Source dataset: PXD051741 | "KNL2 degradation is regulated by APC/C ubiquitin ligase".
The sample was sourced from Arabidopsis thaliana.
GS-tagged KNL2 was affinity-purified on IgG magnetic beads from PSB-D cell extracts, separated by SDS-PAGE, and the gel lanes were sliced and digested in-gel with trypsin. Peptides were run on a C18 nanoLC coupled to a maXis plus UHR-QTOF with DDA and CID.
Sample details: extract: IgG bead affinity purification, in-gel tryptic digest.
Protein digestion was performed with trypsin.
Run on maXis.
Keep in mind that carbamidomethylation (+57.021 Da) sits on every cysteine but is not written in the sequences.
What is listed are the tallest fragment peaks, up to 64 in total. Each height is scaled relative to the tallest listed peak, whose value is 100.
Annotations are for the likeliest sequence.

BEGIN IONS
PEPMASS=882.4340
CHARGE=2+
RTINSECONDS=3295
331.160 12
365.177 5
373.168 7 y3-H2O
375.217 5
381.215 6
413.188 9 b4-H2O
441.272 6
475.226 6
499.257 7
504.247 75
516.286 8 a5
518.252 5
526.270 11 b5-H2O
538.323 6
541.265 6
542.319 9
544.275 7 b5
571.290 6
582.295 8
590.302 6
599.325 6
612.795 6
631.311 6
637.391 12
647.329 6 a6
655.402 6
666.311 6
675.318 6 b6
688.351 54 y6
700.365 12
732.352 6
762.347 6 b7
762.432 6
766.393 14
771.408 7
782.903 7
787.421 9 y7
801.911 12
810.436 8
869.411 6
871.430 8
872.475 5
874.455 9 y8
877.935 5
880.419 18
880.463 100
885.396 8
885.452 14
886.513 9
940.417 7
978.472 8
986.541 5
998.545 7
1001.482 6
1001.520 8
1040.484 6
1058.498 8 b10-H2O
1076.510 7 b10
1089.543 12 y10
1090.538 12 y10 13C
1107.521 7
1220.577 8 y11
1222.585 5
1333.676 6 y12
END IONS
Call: EMLGLMSQSVPSIEDK - 90%
Matched intensity: 26%; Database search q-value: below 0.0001; Order not shown by the fragments: E1-G4, P11-K16